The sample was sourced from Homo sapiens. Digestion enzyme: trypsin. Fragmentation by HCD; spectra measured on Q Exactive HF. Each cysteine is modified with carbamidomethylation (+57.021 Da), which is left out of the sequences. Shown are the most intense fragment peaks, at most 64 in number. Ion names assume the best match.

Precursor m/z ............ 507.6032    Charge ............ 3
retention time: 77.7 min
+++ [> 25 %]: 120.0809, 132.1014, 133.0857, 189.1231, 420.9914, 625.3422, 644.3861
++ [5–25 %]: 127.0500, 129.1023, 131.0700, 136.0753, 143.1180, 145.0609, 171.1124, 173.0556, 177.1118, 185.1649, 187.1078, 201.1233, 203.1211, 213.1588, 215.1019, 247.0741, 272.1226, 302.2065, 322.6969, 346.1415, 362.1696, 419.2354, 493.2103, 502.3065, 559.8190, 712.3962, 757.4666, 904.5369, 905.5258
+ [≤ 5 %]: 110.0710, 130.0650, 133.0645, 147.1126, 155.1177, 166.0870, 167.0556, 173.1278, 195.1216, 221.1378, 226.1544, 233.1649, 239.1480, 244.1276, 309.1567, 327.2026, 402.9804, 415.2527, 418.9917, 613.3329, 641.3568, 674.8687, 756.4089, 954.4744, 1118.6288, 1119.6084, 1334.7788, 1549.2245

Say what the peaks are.
419.2354: y3 +PFR, 644.3861: y5 +PK, 322.6969: y5^2, 757.4666: y6 +I, 904.5369: y7 +F, 502.3065: y8^2 +V, 1118.6288: y9 +D, 559.8190: y9^2, 625.3422: y10^2 +M, 674.8687: y11^2 +V, 173.0556: b2 +GD, 272.1226: b3 +V, 145.0609: a2, 244.1276: a3, 346.1415: internal-DVM, 362.1696: internal-DVF, 493.2103: internal-MDVF, 120.0809: imm F

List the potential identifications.
#1 GDVMDVFIPKPFR	confident